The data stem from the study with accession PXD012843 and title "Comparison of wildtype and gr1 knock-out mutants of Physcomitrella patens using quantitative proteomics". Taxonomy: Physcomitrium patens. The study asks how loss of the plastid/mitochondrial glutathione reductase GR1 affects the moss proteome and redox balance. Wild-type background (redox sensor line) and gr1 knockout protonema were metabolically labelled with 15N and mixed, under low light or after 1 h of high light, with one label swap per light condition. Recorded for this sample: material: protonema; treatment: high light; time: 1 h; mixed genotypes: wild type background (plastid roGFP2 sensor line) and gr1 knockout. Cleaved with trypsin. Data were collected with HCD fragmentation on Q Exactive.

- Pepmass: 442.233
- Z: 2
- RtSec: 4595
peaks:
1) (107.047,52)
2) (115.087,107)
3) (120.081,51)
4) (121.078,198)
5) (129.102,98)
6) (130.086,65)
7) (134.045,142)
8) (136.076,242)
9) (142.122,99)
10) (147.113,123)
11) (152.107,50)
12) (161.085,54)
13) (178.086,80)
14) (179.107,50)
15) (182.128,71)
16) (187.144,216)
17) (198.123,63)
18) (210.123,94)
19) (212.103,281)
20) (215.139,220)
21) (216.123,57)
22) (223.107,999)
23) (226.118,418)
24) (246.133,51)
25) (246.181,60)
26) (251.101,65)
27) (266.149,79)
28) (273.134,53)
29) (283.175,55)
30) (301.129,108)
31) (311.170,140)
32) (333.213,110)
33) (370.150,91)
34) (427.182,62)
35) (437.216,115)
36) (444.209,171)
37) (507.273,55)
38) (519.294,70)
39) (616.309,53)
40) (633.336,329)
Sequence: LTPQPNVD (confidence 0.90)
PTMs: none; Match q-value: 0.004; Precursor neutral mass: 882.451 Da; Stretches of unproven order: L1-T2, P3-Q4, P5-V7
Annotation:
134.045: y1
187.144: a2
215.139: b2
311.170: internal PNV
427.182: y4-NH3
437.216: internal PQPN
444.209: y4
519.294: b5-H2O
633.336: b6-H2O